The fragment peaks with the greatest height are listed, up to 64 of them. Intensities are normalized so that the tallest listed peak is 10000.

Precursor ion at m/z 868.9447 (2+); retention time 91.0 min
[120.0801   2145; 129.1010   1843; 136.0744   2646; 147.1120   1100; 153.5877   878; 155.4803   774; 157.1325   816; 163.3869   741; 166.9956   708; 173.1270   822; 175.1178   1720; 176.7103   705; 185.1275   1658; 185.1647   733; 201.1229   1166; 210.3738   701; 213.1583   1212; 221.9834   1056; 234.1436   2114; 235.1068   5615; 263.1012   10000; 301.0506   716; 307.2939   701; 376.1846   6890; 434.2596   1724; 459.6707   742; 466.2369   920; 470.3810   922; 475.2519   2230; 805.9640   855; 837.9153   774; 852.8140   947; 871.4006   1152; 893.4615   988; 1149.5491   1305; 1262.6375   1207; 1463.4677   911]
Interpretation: DFLVILNDNQMSISK (0.99)
Modified residues: none | Chemical formula: C76H125N19O25S | Monoisotopic mass: 1735.8815 Da | Share of listed intensity explained: 65% | Cleavages seen: 7 of 14 | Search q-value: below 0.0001 | Protein match: 1-deoxy-D-xylulose-5-phosphate synthase (dxs, A0A0K2G973) | Location: 166-180 | Precursor neutral mass: 1735.875 Da
Explained peaks: y1 at 147.1120, y2 at 234.1436, y4 at 434.2596, y10 at 1149.5491, y11 at 1262.6375, b2 at 263.1012, b3 at 376.1846, b4 at 475.2519, y1-H2O at 129.1010, a2 at 235.1068, int. SI-CO at 173.1270, int. LV-CO at 185.1647, int. SI at 201.1229, int. LV at 213.1583, imm(F) at 120.0801

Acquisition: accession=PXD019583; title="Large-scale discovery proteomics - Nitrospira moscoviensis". The material is from Nitrospira moscoviensis. Recorded for this sample: run type: fraction series; strain: M-1; genome: NZ_CP011801.1; material: cells; medium: NOB mineral salts medium with nitrite; setting: membrane bioreactor, steady state; extract: soluble protein fraction, high pH reversed-phase fractionated; fraction: high pH fraction 8. Digestion protease: trypsin. Which instrument? Q Exactive.